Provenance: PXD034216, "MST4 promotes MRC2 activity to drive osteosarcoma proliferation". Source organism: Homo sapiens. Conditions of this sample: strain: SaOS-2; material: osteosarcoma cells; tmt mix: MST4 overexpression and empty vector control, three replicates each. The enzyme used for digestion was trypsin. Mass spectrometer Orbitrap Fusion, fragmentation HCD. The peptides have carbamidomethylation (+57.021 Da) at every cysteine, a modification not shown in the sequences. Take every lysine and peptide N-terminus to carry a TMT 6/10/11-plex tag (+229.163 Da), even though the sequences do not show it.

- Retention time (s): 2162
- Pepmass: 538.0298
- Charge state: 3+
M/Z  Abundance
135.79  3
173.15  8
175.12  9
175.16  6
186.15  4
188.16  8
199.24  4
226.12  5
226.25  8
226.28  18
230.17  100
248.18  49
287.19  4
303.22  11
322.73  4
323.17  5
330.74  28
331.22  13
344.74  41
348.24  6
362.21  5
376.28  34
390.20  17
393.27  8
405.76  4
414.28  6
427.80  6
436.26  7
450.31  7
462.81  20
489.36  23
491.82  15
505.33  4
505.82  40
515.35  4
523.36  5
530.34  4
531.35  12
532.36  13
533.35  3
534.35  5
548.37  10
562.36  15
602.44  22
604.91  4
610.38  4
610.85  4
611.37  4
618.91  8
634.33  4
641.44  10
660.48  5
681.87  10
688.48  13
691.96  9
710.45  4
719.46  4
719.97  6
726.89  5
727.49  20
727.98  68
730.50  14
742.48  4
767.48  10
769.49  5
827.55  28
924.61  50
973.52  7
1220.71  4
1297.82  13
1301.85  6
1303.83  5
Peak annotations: {"intact tag": 230.17, "y6": 924.61, "b2++": 344.74, "b5++": 505.82, "y1": 376.28, "y5": 827.55, "y2": 489.36, "y3": 602.44, "y6++": 462.81, "b6++": 562.36, "y4": 730.50, "b1": 331.22, "parent-NH3+++": 532.36, "b2": 688.48, "a1": 303.22, "y7++": 641.44, "b3++": 393.27, "b7++": 618.91, "int(PPQL)": 436.26, "y5++": 414.28, "a2": 660.48, "int(PPQ)": 323.17, "y5-NH3++": 405.76}
Putative IDs:
- TKPPQLLK (99%)
Formula: C67[13C]12H137N14[15N]3O17
Theoretical neutral mass: 1611.0692 Da
Mass error: -1.0 ppm
Explained intensity: 52%
From protein: Midasin (MDN1, Q9NU22)
Position in protein: 349-356
Taxon: Homo sapiens